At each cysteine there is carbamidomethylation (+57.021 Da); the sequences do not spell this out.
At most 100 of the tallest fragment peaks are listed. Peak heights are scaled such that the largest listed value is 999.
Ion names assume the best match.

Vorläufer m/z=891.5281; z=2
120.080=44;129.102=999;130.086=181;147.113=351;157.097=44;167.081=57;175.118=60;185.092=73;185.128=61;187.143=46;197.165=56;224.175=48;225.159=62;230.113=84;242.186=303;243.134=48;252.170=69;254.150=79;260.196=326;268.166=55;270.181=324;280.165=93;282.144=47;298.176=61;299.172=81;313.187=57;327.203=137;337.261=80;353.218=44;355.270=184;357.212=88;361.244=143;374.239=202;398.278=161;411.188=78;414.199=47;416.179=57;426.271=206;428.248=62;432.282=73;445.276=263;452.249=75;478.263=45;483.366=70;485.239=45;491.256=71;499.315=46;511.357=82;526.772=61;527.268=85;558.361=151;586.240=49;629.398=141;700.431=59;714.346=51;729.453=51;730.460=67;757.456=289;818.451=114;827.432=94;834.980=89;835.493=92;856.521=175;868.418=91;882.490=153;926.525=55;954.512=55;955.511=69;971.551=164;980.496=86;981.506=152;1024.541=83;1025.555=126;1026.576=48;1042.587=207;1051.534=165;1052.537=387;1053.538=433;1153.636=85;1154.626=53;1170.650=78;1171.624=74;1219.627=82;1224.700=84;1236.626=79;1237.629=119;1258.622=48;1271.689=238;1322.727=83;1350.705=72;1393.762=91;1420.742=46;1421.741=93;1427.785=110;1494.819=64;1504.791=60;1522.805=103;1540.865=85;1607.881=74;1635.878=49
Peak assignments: 129.102 -> y1-H2O, 130.086 -> y1-NH3, 147.113 -> y1, 224.175 -> b2-H2O, 225.159 -> b2-NH3, 242.186 -> b2, 260.196 -> y2, 270.181 -> int LGV, 299.172 -> int LAN, 313.187 -> int GAAL, 327.203 -> int AALA, 337.261 -> b3-H2O, 355.270 -> b3, 357.212 -> y3-NH3, 374.239 -> y3, 398.278 -> int KLGV, 414.199 -> int QADV, 416.179 -> int TQAD, 428.248 -> y4-NH3, 445.276 -> y4, 483.366 -> a5, 511.357 -> b5, 558.361 -> y5, 629.398 -> y6, 700.431 -> y7, 757.456 -> y8, 834.980 -> y17++, 856.521 -> y9, 926.525 -> b9, 971.551 -> y10, 1025.555 -> y11-NH3, 1042.587 -> y11, 1170.650 -> y12, 1224.700 -> b13, 1271.689 -> y13, 1427.785 -> y15, 1540.865 -> y16
Putative IDs:
1. IKLGVTQADVGAALANLK	0.99
Calculated monoisotopic mass: 1781.0411 Da; Mass error: +0.3 ppm; Backbone bonds with an ion: 16 of 17; Observed mass: 1781.042 Da; Stretches of unproven order: G4-V5

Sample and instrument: Experimental condition: run type: standard. The technique used to fragment the peptides was HCD. These are synthetic peptides, not a digest.